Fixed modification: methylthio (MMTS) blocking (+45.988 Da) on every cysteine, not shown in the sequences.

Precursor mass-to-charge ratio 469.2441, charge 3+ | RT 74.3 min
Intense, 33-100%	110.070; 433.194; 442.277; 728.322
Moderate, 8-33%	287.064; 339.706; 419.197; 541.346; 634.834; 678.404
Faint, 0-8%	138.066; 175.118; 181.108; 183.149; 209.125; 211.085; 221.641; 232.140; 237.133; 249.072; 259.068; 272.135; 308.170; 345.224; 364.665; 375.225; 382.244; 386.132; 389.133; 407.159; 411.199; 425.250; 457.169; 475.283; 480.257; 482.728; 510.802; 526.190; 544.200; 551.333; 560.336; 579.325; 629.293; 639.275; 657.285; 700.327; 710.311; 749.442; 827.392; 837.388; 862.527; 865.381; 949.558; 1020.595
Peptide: HCVASLAHVPLGR
Match confidence: 0.99
Molecular formula: C60H100N20O15S2 | Theoretical neutral mass: 1404.7118 Da | Mass error: -1.0 ppm | Backbone bonds with an ion: 12 of 12 | Source protein: GLOBIN domain-containing protein (HPBE_LOCUS23787, A0A183GM68) | Location: 7-19 | Taxon: Heligmosomoides polygyrus | Measured neutral mass: 1404.710 Da
Ion assignments: 110.070 imm. H, 175.118 y1, 221.641 y4++, 232.140 y2, 237.133 internal HV, 249.072 internal CV, 259.068 a2, 287.064 b2, 308.170 internal AHV, 339.706 y6++, 345.224 y3, 364.665 b7++, 375.225 y7++, 386.132 b3, 425.250 y4-NH3, 433.194 b8++, 442.277 y4, 457.169 b4, 475.283 y9++, 482.728 b9++, 510.802 y10++, 526.190 b5-H2O, 541.346 y5, 544.200 b5, 551.333 y11-H2O++, 560.336 y11++, 629.293 a6, 634.834 y12++, 639.275 b6-H2O, 657.285 b6, 678.404 y6, 700.327 a7, 710.311 b7-H2O, 728.322 b7, 749.442 y7, 837.388 a8, 862.527 y8, 865.381 b8, 949.558 y9, 1020.595 y10

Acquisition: The sample originates from Heligmosomoides polygyrus bakeri. The sample: material: excretory-secretory products; time: L4 stage (6 days post infection). Proteins were digested with trypsin. Acquisition instrument: LTQ Orbitrap Elite.